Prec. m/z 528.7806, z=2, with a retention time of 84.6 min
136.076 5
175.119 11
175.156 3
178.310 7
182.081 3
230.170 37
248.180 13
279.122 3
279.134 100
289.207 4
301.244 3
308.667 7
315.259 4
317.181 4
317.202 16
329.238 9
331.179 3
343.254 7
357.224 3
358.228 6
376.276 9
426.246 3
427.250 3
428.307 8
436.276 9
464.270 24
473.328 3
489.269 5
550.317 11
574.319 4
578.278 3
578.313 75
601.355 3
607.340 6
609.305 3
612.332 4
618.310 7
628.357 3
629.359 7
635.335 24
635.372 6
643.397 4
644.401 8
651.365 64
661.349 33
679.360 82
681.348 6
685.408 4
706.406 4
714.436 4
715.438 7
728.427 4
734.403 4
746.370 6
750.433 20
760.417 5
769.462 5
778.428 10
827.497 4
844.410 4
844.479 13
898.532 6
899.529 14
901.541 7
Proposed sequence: [TMT6plex]-SFNTVPY, probability 0.98
PTMs: a TMT 6/10/11-plex tag on the N-terminus
Calculated monoisotopic mass: 1055.5491 Da
Precursor error: -2.3 ppm
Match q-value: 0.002
Peptide ends: one end was not made by the enzyme
Residues the ladder does not order: none
Assignments: 182.081 is y1 | 279.134 is y2 | 317.202 is b1 | 464.270 is b2 | 578.313 is b3 | 679.360 is b4 | 778.428 is b5 | 661.349 is b4-18 | 760.417 is b5-18 | 289.207 is a1 | 436.276 is a2 | 550.317 is a3 | 651.365 is a4 | 750.433 is a5 | 136.076 is Imm-Y | 230.170 is intact tag

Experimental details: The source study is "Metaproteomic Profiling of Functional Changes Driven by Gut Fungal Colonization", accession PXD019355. Organism(s): Mus musculus. Experimental condition: material: jejunal tissue. enzyme=trypsin. Instrument: Orbitrap Fusion Lumos; fragmentation: HCD.